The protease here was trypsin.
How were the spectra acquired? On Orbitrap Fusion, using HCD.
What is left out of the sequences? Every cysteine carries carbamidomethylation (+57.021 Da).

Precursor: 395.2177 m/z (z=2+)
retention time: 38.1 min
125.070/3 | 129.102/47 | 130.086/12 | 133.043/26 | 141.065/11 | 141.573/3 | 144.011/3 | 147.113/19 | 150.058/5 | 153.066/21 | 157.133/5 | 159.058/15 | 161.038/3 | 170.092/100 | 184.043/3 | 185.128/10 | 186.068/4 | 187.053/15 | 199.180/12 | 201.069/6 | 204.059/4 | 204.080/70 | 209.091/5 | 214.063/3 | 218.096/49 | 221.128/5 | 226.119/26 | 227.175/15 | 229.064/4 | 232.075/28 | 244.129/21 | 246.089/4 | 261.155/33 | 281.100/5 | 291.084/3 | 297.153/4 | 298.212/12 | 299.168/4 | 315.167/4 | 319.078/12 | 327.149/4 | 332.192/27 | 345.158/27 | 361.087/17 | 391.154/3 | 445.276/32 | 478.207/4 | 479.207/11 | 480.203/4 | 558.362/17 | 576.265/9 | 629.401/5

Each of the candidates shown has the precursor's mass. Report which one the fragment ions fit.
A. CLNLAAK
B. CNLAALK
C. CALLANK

Choice C, CALLANK. For the b and y ions, the match counts are 2 for A, 2 for B and 8 for C.

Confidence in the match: very high
Assigned peaks: 204.080 (a(2)); 129.102 (y(1)-H2O); 261.155 (y(2)); 445.276 (y(4)); 232.075 (b(2)); 332.192 (y(3)); 345.158 (b(3)); 133.043 (a(1)); 244.129 (y(2)-NH3); 147.113 (y(1)); 558.362 (y(5)); 227.175 (internal-LL); 298.212 (internal-ALL); 130.086 (y(1)-NH3); 199.180 (internal-LL-CO); 185.128 (internal-AL); 157.133 (internal-AL-CO); 629.401 (y(6)); 327.149 (b(3)-H2O); 315.167 (y(3)-NH3); 299.168 (internal-LAN); 214.063 (b(2)-H2O)